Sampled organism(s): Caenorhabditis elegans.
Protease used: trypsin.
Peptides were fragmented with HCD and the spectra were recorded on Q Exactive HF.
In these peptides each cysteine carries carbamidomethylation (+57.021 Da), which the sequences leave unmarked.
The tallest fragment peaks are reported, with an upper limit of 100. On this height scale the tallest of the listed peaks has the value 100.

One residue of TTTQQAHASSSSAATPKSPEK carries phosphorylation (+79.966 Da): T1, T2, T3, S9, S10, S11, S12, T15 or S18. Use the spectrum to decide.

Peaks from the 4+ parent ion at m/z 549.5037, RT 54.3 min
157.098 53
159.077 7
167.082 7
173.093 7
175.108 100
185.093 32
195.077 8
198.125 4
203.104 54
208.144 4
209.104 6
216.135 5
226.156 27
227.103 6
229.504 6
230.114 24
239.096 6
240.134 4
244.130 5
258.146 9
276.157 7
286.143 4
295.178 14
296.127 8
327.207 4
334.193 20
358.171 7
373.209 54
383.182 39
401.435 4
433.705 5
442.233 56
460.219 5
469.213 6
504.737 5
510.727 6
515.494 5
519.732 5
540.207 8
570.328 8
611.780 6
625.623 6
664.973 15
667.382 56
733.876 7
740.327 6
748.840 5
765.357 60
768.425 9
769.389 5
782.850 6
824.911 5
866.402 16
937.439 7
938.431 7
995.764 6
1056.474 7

When tested against y_6²⁺ at 383.182, y_4 at 540.207 and y_6 at 765.357, the placement at S18 holds and the placement at T15 does not. y_6²⁺ at 383.182, y_6 at 765.357 and y_7 at 866.402 can be explained by S18 but not by S12. Supporting ion data: y_6²⁺ at 383.182, y_6 at 765.357 and y_7 at 866.402. Fit: S18, not S11. TTTQQAHASSSSAATPKS[Phospho]PEK, modified at S18.

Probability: 0.99
Peak annotations: 159.08 [int AS] | 173.09 [int AT] | 175.11 [a_2] | 185.09 [b_2-H2O] | 203.10 [b_2] | 209.10 [int AH] | 226.16 [int PK] | 227.10 [int PE] | 230.11 [int TQ] | 244.13 [int AAT] | 258.15 [y_2-H2O] | 276.16 [y_2] | 286.14 [b_3-H2O] | 334.19 [y_6-H3PO4²⁺] | 358.17 [int TQQ] | 373.21 [y_3] | 383.18 [y_6²⁺] | 433.71 [y_7²⁺] | 442.23 [y_4-H3PO4] | 460.22 [y_8-H2O²⁺] | 504.74 [y_9²⁺] | 540.21 [y_4] | 570.33 [y_5-H3PO4] | 664.97 [y_19³⁺] | 667.38 [y_6-H3PO4] | 765.36 [y_6] | 768.43 [y_7-H3PO4] | 769.39 [y_16-H3PO4²⁺] | 782.85 [y_15²⁺] | 866.40 [y_7] | 937.44 [y_8]